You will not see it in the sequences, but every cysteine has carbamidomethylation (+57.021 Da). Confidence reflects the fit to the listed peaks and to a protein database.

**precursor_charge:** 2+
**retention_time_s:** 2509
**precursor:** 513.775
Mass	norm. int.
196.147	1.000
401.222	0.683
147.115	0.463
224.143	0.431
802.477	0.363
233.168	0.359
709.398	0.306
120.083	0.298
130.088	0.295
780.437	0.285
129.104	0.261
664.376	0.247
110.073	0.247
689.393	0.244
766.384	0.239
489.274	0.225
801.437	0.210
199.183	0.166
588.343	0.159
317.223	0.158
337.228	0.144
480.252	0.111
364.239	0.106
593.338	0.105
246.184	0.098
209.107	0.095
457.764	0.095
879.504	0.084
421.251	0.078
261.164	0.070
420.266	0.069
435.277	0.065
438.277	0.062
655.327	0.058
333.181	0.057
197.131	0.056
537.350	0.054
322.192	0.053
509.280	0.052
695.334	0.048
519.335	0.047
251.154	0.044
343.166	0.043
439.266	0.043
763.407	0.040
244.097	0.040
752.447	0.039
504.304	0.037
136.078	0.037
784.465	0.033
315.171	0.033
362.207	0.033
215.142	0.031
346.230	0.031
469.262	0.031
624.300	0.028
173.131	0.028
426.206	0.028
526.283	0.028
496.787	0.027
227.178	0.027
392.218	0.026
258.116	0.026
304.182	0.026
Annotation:
y1 147.115
y3 362.207
y4 509.280
y7 766.384
b2 261.164
y1-H2O 129.104
y1-NH3 130.088
a2 233.168
imm. F 120.083
Best hit: FIAADFNTK
Probability: 0.99
Modified residues: none; Monoisotopic mass: 1025.5182 Da; Intensity explained: 23%; Backbone bonds with an ion: 4 of 8; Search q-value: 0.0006; Precursor neutral mass: 1025.535 Da

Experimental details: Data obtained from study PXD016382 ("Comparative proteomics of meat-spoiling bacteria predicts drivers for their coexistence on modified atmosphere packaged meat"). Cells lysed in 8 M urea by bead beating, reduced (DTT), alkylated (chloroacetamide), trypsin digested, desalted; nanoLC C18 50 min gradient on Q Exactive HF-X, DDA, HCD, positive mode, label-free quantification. Conditions of this sample: material: bacterial cells; medium: meat simulation medium; time: exponential growth phase. For digestion, trypsin was used. Data were collected with HCD fragmentation on Q Exactive HF-X.